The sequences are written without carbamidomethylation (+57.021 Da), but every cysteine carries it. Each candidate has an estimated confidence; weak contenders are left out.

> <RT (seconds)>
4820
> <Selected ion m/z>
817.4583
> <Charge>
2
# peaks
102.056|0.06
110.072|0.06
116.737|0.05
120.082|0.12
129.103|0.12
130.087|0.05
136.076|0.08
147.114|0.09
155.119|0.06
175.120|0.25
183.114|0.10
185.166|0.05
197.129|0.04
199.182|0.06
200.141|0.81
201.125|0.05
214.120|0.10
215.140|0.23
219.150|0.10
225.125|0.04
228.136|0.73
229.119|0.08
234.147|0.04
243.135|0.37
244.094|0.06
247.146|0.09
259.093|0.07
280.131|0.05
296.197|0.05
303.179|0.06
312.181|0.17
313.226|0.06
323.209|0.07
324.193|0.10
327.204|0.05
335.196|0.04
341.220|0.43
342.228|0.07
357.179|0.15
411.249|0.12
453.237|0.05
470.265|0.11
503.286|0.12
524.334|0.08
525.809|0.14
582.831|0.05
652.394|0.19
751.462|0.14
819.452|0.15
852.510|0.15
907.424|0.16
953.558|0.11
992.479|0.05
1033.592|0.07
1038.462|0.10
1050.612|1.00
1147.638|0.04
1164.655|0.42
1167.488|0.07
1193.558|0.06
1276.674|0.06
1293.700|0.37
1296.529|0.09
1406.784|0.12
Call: NLLENPTTVQLVHR
Certainty: confident
Calculated monoisotopic mass: 1632.8948 Da
Bonds covered: 12 of 13
Source protein: Cox15p (COX15, A0A1D8PPE8)
Precursor neutral mass: 1632.902 Da
Residues the ladder does not order: N1-L2
Peak annotations:
102.056,Imm-E
110.072,Imm-H
175.120,y(1)
183.114,internal TV-H2O
200.141,a(2)
201.125,internal TV
215.140,internal LE-CO
225.125,internal LE-H2O
228.136,b(2)
243.135,internal LE
244.094,internal EN
312.181,y(2)
313.226,a(3)
323.209,b(3)-H2O
324.193,b(3)-NH3
341.220,b(3)
357.179,internal LEN
411.249,y(3)
453.237,b(4)-NH3
470.265,b(4)
524.334,y(4)
525.809,y(9)++
582.831,y(10)++
652.394,y(5)
751.462,y(6)
852.510,y(7)
953.558,y(8)
1033.592,y(9)-NH3
1050.612,y(9)
1147.638,y(10)-NH3
1164.655,y(10)
1276.674,y(11)-NH3
1293.700,y(11)
1406.784,y(12)

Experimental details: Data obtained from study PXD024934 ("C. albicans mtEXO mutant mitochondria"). Sample: Candida albicans. Experimental condition: material: isolated mitochondria; extract: FASP trypsin digest. Cleaved with trypsin. Run on LTQ Orbitrap Elite, fragmented with HCD.